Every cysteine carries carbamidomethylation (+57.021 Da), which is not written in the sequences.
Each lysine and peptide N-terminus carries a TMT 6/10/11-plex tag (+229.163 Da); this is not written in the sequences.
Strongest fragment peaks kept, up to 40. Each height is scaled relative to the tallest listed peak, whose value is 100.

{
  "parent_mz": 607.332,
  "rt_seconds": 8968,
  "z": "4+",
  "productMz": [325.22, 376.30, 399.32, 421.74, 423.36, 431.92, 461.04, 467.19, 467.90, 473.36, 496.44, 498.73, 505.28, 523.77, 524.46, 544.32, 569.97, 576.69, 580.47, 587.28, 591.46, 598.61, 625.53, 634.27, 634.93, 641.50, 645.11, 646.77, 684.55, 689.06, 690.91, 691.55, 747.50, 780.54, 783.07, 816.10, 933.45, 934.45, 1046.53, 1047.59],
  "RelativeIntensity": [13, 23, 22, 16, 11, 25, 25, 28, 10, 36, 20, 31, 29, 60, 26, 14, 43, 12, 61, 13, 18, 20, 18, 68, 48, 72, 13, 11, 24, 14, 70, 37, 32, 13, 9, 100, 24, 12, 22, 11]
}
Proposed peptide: DVTDCLLIEM[Oxidation]EKEK [0.99]
Bonds covered: 8 of 13
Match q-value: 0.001
Protein: Cytochrome P450 2E1 (Cyp2e1, P05182)
Position in protein: 264-277
Protein's organism: Rattus norvegicus
Observed mass: 2425.299 Da
Residues the ladder does not order: D1-L6
Fragment annotation: 376.30: y1, 431.92: y3 2+, 461.04: y7 3+, 496.44: y4 2+, 498.73: y8 3+, 505.28: y2, 523.77: b7 2+, 569.97: y5 2+, 580.47: b8 2+, 634.27: y6 2+, 645.11: b9 2+, 690.91: y7 2+, 747.50: y8 2+, 783.07: b11 2+, 933.45: b6, 934.45: b6 isotope, 1046.53: b7, 1047.59: b7 isotope

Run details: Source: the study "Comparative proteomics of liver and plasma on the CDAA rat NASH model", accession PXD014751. Organism(s): Rattus norvegicus. Recorded for this sample: strain: Han Wistar (RjHan:WI); time: 12 weeks on diet; diet: CDAA and CSAA animals mixed in one TMT plex. Cleavage enzyme: trypsin. The instrument was Orbitrap Fusion Lumos, and the fragmentation method was CID. Low-resolution MS/MS; allow 0.5 m/z on fragment masses.